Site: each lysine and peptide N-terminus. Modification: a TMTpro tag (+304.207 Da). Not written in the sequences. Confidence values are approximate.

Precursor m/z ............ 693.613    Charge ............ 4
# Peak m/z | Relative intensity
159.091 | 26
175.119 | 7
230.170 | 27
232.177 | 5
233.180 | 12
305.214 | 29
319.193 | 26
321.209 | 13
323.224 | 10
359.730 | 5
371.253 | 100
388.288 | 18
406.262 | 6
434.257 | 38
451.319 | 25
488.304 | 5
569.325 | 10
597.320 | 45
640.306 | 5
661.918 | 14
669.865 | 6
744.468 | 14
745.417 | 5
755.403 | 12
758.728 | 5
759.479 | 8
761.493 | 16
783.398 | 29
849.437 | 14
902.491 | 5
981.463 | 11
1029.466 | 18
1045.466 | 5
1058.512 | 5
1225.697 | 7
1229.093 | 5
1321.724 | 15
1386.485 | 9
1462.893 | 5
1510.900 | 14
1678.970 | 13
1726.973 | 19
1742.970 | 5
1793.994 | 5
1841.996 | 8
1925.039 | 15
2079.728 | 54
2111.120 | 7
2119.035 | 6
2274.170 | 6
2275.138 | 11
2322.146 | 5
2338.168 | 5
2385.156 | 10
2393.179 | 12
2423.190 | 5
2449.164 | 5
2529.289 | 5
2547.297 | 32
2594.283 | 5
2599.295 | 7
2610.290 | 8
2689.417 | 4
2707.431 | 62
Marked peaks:
* 451.32 = y1 +K
* 761.49 = y4 +PGR
* 1510.90 = y8
* 1726.97 = y10 +SE
* 1842.00 = y11 +D
* 2338.17 = y14 +YWM[Oxidation]
* 434.26 = b1 +E
* 597.32 = b2 +Y
* 783.40 = b3 +W
* 1045.47 = b5 +M[Oxidation]D
* 744.47 = y4-NH3
* 1925.04 = y12-CH4SO
* 2111.12 = y13-CH4SO
* 2274.17 = y14-CH4SO
* 981.46 = b5-CH4SO
* 406.26 = a1
* 569.33 = a2
* 755.40 = a3
* 159.09 = immonium W
* 305.21 = cleaved tag
Putative peptide: EYWM[Oxidation]DSEGEMKPGRK, probability 0.60; EYWMDSEGEM[Oxidation]KPGRK, probability 0.35
Source protein: Activated RNA polymerase II transcriptional coactivator p15 (Sub1, P11031) | Position in protein: 87-101 | Taxon: Mus musculus | Measured neutral mass: 2770.423 Da

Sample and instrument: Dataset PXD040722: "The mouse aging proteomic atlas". The sample derives from Mus musculus. Conditions of this sample: strain: C57BL/6J; genotype: wild type; mixed in run: ages 6, 15, 24 and 30 months. Proteolytic enzyme: trypsin. Tandem mass spectra were obtained on Orbitrap Fusion Lumos.